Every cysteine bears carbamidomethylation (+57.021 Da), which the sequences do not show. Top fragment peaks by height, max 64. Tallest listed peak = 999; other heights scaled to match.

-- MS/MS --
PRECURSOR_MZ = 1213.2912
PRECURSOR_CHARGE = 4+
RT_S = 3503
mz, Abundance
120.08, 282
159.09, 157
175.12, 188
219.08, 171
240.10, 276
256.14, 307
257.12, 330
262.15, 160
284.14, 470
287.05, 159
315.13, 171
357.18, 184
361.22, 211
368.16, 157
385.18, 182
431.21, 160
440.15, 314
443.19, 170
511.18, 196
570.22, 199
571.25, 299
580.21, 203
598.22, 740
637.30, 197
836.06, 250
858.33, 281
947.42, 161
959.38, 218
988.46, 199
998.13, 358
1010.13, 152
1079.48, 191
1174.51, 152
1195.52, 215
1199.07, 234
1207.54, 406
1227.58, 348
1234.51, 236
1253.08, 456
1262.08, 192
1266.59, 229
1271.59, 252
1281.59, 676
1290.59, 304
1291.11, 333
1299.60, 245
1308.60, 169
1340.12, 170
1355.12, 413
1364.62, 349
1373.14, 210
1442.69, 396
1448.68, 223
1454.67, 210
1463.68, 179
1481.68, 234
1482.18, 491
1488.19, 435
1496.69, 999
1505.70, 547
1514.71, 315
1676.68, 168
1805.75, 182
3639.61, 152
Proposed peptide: unassigned

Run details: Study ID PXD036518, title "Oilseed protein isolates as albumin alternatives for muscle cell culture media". Experimental condition: organism: Brassica napus; material: rapeseed protein isolate; extract: alkaline extraction, acid precipitation, soluble at pH 7.2, ultrafiltration 3 kDa. The protease used was trypsin. Instrument used: Orbitrap Exploris 480. Fragmentation used: HCD.